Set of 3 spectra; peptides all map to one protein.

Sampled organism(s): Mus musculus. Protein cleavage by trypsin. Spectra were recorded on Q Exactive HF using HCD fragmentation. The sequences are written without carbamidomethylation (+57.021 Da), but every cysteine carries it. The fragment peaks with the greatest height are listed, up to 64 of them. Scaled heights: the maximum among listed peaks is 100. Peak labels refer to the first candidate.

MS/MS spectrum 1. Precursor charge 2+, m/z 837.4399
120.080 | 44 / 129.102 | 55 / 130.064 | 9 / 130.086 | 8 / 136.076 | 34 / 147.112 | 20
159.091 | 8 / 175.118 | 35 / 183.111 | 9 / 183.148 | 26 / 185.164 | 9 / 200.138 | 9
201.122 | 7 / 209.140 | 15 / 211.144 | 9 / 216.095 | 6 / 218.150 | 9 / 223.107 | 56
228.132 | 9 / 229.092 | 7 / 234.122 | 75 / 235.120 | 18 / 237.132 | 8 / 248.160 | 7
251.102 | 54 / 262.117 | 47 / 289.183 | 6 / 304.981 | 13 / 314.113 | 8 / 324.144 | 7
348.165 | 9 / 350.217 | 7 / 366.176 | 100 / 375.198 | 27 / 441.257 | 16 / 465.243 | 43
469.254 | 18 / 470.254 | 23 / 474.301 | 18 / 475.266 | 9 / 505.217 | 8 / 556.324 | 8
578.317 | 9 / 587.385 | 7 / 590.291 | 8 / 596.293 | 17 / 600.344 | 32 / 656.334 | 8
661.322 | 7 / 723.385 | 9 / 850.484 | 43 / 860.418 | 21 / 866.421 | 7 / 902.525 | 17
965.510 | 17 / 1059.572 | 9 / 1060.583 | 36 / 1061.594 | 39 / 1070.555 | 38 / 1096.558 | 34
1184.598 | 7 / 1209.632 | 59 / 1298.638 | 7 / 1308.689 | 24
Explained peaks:
175.12 → y1 +R
600.34 → y5
850.48 → y7 +HL
965.51 → y8 +D
1096.56 → y9 +M
1209.63 → y10 +L
1308.69 → y11 +V
723.39 → y12++ +H
366.18 → b3 +DLH
465.24 → b4 +V
348.17 → b3-H2O
201.12 → a2
350.22 → int(LHV)
ID: DLHVLMDHLPNTLR
Match confidence: high
Lower-ranked matches: -

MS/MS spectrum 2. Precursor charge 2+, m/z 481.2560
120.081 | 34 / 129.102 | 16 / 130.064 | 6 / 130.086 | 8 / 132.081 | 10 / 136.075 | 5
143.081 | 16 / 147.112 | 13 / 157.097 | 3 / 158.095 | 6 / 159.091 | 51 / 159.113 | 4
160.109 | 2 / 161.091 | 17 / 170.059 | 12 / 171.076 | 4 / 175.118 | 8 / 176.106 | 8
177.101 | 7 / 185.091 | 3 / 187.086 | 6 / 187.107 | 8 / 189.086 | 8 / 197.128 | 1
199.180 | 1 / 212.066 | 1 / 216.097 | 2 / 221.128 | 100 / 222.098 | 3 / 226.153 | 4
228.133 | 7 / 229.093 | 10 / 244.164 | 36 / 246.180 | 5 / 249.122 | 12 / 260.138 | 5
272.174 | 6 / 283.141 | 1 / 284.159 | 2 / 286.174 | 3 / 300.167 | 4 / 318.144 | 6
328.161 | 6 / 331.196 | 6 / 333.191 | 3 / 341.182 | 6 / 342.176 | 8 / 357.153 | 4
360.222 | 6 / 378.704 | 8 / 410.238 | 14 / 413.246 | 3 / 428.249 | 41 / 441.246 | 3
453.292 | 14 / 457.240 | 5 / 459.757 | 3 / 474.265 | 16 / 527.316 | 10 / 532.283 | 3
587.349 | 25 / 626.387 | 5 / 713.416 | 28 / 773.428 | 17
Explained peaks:
147.11 → y1 +K
246.18 → y2 +V
360.22 → y3 +N
474.27 → y4 +N
587.35 → y5 +L
773.43 → y6 +W
189.09 → b2 +ST
129.10 → y1-H2O
130.09 → y1-NH3
457.24 → y4-NH3
378.70 → y6-NH3++
171.08 → b2-H2O
357.15 → b3-H2O
161.09 → a2
328.16 → int(NNV)
342.18 → int(LNN)
441.25 → int(LNNV)
159.09 → immonium W
ID: STWLNNVK
Match confidence: high
Lower-ranked matches: -

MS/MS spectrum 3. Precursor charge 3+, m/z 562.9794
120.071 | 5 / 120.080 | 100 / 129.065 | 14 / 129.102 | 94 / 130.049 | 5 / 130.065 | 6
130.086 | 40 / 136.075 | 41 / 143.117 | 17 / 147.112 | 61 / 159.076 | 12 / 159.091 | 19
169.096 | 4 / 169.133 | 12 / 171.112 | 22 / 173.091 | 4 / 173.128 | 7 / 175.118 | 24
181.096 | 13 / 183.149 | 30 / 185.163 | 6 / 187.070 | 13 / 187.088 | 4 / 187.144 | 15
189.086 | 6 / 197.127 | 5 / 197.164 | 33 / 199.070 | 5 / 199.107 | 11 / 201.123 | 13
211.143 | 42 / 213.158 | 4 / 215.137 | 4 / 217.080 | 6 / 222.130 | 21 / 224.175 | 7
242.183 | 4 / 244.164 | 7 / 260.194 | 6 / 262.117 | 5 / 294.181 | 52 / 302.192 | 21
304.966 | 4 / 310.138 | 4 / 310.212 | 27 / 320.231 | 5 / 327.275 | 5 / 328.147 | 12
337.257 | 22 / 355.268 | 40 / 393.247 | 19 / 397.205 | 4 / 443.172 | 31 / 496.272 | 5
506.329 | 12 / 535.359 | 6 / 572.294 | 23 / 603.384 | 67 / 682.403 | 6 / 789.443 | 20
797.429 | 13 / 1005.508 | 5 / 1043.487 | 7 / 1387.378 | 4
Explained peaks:
147.11 → y1 +K
294.18 → y2 +F
393.25 → y3 +V
197.13 → y3++
506.33 → y4 +L
603.38 → y5 +P
302.19 → y5++
789.44 → y7 +GE
1005.51 → y9 +DT
242.18 → b2 +KL
355.27 → b3 +L
682.40 → b6 +PTE
797.43 → b7 +D
129.10 → y1-H2O
130.09 → y1-NH3
224.18 → b2-H2O
337.26 → b3-H2O
169.13 → b3-H2O++
535.36 → b5-H2O
327.28 → a3
159.08 → int(TG)
171.11 → int(PT-CO)
181.10 → int(PT-H2O)
183.15 → int(LP-CO)
185.16 → int(LV-CO)
187.07 → int(GE)
189.09 → int(DT-CO)
199.07 → int(DT-H2O)
199.11 → int(PT)
211.14 → int(LP)
213.16 → int(LV)
217.08 → int(DT)
310.14 → int(PTE-H2O)
310.21 → int(PLV)
328.15 → int(PTE)
397.21 → int(GEPL)
443.17 → int(PTED)
120.08 → immonium F
ID: KLLPTEDTGEPLVFK
Match confidence: high
Lower-ranked matches: -

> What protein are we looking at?
Nucleolar pre-ribosomal-associated protein 1 (Urb1, Q571H0).